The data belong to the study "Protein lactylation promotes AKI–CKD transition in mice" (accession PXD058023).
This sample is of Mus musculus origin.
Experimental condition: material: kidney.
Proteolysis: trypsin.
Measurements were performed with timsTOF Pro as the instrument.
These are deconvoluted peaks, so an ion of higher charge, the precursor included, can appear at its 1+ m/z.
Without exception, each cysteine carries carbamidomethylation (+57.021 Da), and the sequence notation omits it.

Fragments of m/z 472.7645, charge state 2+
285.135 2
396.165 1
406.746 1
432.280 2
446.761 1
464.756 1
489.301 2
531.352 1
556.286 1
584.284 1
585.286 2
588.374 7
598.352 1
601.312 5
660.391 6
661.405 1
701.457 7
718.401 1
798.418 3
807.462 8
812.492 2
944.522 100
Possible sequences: {"HFEVAK[hydroxyisobutyryl]K": "90%"}
Modified residues: hydroxyisobutyrylation on K6; Formula: C44H69N11O12; Monoisotopic mass: 943.5127 Da; Bonds covered: 6 of 6; From protein: PDZ domain-containing protein GIPC2 (Gipc2, Q9Z2H7); Residues: 175-181; Neutral mass: 943.514 Da; Order not shown by the fragments: none
Labelled peaks:
285.135 2 b_2
396.165 1 b_3-H2O
406.746 1 ?
432.280 2 y_3
446.761 1 ?
464.756 1 ?
489.301 2 ?
531.352 1 y_4
556.286 1 a_5
584.284 1 b_5
585.286 2 ?
588.374 7 ?
598.352 1 ?
601.312 5 ?
660.391 6 y_5
661.405 1 ?
701.457 7 ?
718.401 1 ?
798.418 3 b_6
807.462 8 y_6
812.492 2 ?
944.522 100 precursor